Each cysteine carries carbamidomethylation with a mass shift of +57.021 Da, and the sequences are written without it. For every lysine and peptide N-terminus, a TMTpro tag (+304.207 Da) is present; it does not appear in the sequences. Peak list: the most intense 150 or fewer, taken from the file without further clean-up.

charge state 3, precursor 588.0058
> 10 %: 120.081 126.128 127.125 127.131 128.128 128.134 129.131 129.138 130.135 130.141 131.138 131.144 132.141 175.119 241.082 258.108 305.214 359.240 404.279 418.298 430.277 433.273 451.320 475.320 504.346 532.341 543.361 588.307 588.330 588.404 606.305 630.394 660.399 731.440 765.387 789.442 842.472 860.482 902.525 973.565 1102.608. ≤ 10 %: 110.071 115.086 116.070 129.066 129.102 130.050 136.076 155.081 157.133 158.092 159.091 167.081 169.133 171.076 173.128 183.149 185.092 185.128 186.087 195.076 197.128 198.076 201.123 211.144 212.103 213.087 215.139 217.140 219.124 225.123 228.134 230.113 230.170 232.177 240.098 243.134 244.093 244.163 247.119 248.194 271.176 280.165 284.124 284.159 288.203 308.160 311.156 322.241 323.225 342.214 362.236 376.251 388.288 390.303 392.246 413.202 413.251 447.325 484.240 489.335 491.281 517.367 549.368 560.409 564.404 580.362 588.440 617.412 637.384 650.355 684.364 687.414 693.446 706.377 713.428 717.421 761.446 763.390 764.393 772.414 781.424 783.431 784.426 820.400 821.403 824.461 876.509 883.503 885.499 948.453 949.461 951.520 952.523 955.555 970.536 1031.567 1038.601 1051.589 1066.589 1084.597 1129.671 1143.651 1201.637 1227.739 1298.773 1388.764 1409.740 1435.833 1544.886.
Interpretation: QVQELETSLAALR (prob. 0.99)
PTMs: only the fixed ones | Formula: C70[13C]7H133N19[15N]2O25 | Error: -0.1 ppm | Backbone bonds with an ion: 12 of 12 | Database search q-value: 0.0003 | Protein: Golgin subfamily A member 2 (Golga2, Q921M4) | Stretches of unproven order: none
Marked peaks:
175.119: y1
288.203: y2
359.240: y3
430.277: y4
543.361: y5
630.394: y6
731.440: y7
860.482: y8
973.565: y9
1102.608: y10
433.273: b1
532.341: b2
660.399: b3
789.442: b4
902.525: b5
1031.567: b6
158.092: y1-NH3
271.176: y2-NH3
342.214: y3-NH3
413.251: y4-NH3
713.428: y7-H2O
842.472: y8-H2O
955.555: y9-H2O
1084.597: y10-H2O
772.414: b4-NH3
885.499: b5-NH3
1201.637: b8-H2O
504.346: a2
761.446: a4
157.133: internal-LA-CO
173.128: internal-SL-CO
185.128: internal-LA
201.123: internal-SL
215.139: internal-EL-CO
225.123: internal-EL-H2O
228.134: internal-VQ
230.113: internal-QE-CO
240.098: internal-QE-H2O
243.134: internal-EL
258.108: internal-QE
305.214: intact tag
126.128: reporter ion
127.125: reporter ion
127.131: reporter ion
128.128: reporter ion
128.134: reporter ion
129.131: reporter ion
129.138: reporter ion
130.135: reporter ion
130.141: reporter ion
131.138: reporter ion
131.144: reporter ion
132.141: reporter ion

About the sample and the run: The sample was prepared from Mus musculus. The sample: material: chondrocytes; extract: total protein (unenriched); fraction: 01. Protein cleavage by trypsin. Note that the instrument was Orbitrap Fusion Lumos.